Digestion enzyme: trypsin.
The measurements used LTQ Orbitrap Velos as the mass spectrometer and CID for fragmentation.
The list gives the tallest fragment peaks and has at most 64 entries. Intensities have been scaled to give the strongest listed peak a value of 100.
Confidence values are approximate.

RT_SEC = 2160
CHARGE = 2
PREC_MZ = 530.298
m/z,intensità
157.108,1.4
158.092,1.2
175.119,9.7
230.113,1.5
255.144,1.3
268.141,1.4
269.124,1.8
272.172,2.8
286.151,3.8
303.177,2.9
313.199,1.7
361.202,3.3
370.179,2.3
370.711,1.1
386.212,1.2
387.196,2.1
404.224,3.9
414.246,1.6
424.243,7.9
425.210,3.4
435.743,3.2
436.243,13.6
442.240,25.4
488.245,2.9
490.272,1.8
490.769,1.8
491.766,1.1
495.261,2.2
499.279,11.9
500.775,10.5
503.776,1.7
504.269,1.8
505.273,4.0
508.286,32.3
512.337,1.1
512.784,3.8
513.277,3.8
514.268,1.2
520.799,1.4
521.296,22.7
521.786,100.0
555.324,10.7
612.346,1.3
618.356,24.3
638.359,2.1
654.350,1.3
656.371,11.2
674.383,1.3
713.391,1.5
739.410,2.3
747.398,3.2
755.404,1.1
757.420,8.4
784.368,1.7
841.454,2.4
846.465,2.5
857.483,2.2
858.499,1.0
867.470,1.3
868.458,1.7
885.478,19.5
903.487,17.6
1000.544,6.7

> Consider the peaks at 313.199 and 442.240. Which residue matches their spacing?
The distance between the peaks is 129.041, which fits the residue mass of glutamate (E), 129.043.

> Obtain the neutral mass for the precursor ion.
From (m/z − 1.00728) × 2 we get 1058.581 Da.

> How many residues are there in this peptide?
It contains 9 residues.

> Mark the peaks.
m/z 521.786: prec-NH3²⁺
m/z 442.240: b4
m/z 618.356: y5
m/z 521.296: prec-H2O²⁺
m/z 885.478: b8
m/z 903.487: y8
m/z 656.371: b6
m/z 555.324: b5
m/z 175.119: y1
m/z 757.420: b7
m/z 505.273: y4
m/z 404.224: y3
m/z 286.151: y2-NH3
m/z 425.210: b4-NH3
m/z 747.398: y6
m/z 488.245: y4-NH3
m/z 303.177: y2
m/z 846.465: y7
m/z 739.410: b7-H2O
m/z 857.483: a8
m/z 638.359: b6-H2O
m/z 387.196: y3-NH3
m/z 313.199: b3
m/z 868.458: b8-NH3
m/z 414.246: a4
m/z 230.113: int TQ
m/z 157.108: y1-H2O
m/z 867.470: b8-H2O
m/z 158.092: y1-NH3
m/z 386.212: y3-H2O

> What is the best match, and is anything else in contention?
RGVEITTQR
Match confidence: 99%